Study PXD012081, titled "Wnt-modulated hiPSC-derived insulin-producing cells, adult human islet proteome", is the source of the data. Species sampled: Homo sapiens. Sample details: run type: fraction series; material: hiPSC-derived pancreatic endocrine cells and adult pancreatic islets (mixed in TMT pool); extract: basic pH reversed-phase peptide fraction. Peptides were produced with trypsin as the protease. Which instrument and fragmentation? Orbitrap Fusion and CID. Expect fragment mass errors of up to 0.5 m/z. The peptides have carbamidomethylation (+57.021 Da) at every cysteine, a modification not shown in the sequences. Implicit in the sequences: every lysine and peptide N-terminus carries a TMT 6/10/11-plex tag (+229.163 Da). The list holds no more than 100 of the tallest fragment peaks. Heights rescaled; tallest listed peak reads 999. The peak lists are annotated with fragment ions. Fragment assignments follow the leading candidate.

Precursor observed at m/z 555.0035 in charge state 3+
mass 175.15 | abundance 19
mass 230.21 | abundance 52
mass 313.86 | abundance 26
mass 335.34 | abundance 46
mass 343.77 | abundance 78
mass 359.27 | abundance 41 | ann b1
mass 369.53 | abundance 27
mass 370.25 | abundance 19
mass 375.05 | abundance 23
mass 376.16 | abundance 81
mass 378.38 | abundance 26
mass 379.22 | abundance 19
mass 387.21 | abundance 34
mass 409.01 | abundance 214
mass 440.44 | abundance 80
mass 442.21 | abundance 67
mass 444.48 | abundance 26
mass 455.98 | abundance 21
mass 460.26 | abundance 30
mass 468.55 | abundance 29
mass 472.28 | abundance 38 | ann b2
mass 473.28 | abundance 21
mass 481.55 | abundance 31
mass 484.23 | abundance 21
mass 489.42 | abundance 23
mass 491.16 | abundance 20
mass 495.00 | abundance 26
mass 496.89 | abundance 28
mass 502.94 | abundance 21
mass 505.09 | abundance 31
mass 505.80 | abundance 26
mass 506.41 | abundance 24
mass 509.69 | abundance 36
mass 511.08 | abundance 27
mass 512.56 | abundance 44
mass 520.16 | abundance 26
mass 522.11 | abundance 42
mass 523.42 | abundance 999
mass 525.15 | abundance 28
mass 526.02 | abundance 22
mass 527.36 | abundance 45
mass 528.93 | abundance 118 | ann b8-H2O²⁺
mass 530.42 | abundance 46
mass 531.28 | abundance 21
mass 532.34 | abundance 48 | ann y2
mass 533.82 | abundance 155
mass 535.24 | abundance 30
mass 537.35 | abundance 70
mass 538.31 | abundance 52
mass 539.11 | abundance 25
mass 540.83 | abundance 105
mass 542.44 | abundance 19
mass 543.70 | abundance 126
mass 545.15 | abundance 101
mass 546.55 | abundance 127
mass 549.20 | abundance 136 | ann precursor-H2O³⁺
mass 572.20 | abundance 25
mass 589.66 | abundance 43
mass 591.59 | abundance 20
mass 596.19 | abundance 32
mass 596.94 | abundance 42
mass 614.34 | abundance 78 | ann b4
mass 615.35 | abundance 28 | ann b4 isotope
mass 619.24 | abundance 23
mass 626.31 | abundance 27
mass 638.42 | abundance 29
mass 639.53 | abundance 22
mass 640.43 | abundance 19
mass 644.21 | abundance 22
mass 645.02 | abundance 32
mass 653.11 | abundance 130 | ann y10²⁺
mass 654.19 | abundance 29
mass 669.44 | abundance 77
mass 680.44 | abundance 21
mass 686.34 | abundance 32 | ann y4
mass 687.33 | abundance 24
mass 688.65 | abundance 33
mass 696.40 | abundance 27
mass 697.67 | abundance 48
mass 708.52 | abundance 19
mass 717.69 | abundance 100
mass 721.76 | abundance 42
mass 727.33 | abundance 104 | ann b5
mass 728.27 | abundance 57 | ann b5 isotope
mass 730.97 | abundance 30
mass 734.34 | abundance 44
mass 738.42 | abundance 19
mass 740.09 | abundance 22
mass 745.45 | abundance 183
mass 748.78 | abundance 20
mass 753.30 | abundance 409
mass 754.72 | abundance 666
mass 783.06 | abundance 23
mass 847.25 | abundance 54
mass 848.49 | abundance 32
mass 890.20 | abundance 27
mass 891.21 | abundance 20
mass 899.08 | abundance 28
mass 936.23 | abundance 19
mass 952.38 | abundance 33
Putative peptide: ELAALYSPGKR
Probability: 90%
Modifications: only the fixed ones
Elemental formula: C70[13C]8H129N17[15N]2O20
Theoretical neutral mass: 1661.9870 Da
Explained intensity: 12%
Protein: Plasmanylethanolamine desaturase 1 (PEDS1, A5PLL7)
Position in protein: 33-43
Organism: Homo sapiens
Neutral mass: 1661.989 Da